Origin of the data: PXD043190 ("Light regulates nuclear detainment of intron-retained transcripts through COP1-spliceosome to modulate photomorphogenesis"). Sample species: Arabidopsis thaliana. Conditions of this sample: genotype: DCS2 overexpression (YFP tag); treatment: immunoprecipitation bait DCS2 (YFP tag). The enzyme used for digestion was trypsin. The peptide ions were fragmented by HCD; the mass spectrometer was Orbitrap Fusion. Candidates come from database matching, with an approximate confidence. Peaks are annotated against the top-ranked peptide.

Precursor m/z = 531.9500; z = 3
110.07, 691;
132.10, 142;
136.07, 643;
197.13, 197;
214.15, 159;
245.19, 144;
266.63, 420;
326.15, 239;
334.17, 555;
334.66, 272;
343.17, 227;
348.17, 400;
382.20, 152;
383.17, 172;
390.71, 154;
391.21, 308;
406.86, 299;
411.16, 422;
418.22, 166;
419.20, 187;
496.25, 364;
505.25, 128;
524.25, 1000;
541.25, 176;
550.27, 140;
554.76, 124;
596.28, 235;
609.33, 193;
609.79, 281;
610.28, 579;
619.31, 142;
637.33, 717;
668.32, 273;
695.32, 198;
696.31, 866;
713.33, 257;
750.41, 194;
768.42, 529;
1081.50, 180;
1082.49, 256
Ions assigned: y1 at 132.10, y2 at 245.19, y7 at 768.42, b5 at 550.27, b6 at 713.33, y7-H2O at 750.41, b4-H2O at 418.22, b4-NH3 at 419.20, b5-H2O++ at 266.63, b6-H2O at 695.32, b6-NH3 at 696.31, b6-H2O++ at 348.17, b10-H2O at 1081.50, b10-NH3 at 1082.49, b10-H2O++ at 541.25, b11-H2O++ at 609.79, b11-NH3++ at 610.28, a2 at 214.15, int(GSEH) at 411.16, imm. H at 110.07, imm. Y at 136.07
Possible identities: {"QLGHNYIGSEHLLL": 0.90}
Modified residues: none; Chemical formula: C72H112N20O21; Mass error: -1.8 ppm; Bonds covered: 5 of 13; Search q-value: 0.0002; Neutral mass: 1592.828 Da; Residues the ladder does not order: Q1-N5, G8-L12